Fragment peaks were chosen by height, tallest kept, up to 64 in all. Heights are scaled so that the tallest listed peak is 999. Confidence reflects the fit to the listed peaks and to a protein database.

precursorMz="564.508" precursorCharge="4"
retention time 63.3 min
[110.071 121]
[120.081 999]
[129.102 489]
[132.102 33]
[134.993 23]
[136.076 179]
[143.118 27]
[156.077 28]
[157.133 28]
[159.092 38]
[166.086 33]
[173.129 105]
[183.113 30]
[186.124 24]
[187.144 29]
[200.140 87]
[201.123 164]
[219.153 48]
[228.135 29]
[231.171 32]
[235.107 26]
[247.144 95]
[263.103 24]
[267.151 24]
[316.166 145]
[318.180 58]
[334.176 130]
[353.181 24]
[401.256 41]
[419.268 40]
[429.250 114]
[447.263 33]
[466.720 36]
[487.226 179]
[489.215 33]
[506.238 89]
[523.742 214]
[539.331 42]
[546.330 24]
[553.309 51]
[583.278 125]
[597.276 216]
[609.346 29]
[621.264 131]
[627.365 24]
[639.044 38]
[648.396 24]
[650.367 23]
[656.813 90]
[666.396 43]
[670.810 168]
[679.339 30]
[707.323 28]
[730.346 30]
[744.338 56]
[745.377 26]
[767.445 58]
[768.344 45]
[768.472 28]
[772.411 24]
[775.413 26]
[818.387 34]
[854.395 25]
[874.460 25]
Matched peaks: [(110.071, "immonium H"), (120.081, "immonium F"), (186.124, "int. KG"), (235.107, "int. FD-CO"), (263.103, "int. FD"), (318.180, "y3"), (466.720, "b8++"), (487.226, "b4"), (489.215, "y5-NH3"), (506.238, "y5"), (523.742, "b9++"), (597.276, "b10++"), (621.264, "y6"), (670.810, "b11++"), (707.323, "int. PPHNNF"), (744.338, "b12++"), (818.387, "b7")]
Interpretation: SQRDPPHNNFFFFDGMKGN - 99%
PTMs: none; Theoretical neutral mass: 2254.0014 Da; Share of listed intensity explained: 46%; Bond coverage: 10 of 18; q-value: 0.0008; Order not shown by the fragments: S1-D4, P5-H7, G15-M16, K17-N19

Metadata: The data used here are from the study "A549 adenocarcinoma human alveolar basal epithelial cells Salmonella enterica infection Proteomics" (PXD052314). Species listed for the study: Escherichia coli and Homo sapiens. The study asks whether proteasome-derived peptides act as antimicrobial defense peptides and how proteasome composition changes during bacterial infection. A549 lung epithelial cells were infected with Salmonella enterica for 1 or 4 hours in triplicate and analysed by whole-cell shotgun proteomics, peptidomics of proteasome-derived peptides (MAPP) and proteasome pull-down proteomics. Recorded for this sample: strain: A549; material: cells. The peptides went into the measurement without being digested by a protease. Instrument: Orbitrap Exploris 480 (fragmentation by HCD).